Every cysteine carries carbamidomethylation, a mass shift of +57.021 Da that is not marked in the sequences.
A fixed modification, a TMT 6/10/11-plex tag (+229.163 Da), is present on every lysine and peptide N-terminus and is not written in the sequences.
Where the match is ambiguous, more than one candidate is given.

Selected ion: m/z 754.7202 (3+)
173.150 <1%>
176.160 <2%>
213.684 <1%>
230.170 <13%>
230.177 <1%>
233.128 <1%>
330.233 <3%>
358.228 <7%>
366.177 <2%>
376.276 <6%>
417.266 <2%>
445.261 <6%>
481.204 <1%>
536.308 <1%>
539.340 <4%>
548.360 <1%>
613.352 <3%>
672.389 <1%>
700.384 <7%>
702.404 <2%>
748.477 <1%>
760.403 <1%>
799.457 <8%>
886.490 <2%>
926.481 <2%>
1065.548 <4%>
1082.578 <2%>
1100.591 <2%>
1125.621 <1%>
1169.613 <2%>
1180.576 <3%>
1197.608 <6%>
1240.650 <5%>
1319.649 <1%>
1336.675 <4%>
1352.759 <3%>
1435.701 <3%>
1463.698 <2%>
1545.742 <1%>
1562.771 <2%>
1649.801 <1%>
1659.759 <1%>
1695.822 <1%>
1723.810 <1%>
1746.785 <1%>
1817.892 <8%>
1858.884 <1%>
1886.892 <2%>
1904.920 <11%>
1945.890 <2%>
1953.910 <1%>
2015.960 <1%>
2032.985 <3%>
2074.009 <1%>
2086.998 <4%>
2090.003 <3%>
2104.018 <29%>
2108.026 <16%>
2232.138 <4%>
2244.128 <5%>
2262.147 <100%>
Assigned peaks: no ion series assigned
Hits: unassigned
Neutral mass: 2261.139 Da

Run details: The sample was taken from Homo sapiens. enzyme=trypsin. The instrument in this experiment was Q Exactive HF-X. Fragments with a clear isotope pattern were recalculated as singly charged ions.